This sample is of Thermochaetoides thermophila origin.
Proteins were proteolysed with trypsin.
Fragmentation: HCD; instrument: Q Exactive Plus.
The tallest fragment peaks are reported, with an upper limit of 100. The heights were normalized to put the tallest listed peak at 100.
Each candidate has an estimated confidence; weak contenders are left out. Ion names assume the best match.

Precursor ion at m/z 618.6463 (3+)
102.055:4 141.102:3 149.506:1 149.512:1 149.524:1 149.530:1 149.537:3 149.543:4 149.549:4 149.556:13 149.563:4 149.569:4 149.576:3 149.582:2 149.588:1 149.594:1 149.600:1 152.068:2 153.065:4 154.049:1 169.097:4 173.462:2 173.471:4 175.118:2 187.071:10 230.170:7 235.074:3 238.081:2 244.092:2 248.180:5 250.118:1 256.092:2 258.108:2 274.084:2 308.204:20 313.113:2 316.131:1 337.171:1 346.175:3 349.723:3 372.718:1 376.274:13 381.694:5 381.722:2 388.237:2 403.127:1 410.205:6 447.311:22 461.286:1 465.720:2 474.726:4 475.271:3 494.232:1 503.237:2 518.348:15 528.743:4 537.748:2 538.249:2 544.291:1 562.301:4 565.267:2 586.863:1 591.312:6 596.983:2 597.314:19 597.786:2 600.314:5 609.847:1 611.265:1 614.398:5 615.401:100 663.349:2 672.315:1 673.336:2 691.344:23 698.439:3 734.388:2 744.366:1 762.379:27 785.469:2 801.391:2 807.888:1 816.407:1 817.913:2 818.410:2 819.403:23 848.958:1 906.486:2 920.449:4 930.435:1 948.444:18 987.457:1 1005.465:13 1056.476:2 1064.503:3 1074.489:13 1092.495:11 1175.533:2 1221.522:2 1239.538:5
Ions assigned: 102.06 = imm E | 141.10 = internal-PA-CO | 169.10 = internal-PA | 187.07 = internal-GE | 230.17 = whole tag | 235.07 = internal-SM(ox) | 244.09 = internal-GEG | 258.11 = internal-EAG | 308.20 = y4²⁺ | 316.13 = internal-M(ox)PA | 349.72 = y5-CH4SO²⁺ | 376.27 = y1 | 381.72 = y5²⁺ | 388.24 = b2 | 447.31 = y2 | 475.27 = b3 | 518.35 = y3 | 544.29 = b4-H2O | 562.30 = b4 | 597.31 = prec-CH4SO³⁺ | 615.40 = y4 | 663.35 = a5 | 673.34 = b5-H2O | 691.34 = b5 | 698.44 = y5-CH4SO | 734.39 = a6 | 744.37 = b6-H2O | 762.38 = b6 | 785.47 = y6-CH4SO | 801.39 = b7-H2O | 819.40 = b7 | 906.49 = y7 | 920.45 = a8 | 930.44 = b8-H2O | 948.44 = b8 | 987.46 = b9-H2O | 1005.47 = b9 | 1064.50 = a10 | 1074.49 = b10-H2O | 1092.50 = b10 | 1175.53 = b11-CH4SO | 1221.52 = b11-H2O | 1239.54 = b11
Ranking:
- (tmt)-SASSEAGEGSM(ox)PAAK(tmt) [firm, 99%]
Modified residues: a TMT 6/10/11-plex tag on the N-terminus, oxidation on M11 and a TMT 6/10/11-plex tag on K15
Molecular formula: C70[13C]8H130N18[15N]2O29S
Monoisotopic mass: 1852.9242 Da
Intensity explained: 74%
Bonds covered: 13 of 14
Protein: ARF GTPase activator-like protein (CTHT_0038820, G0S3T9)
Position in protein: 208-222
Order not fixed by the main ion series: S1-A2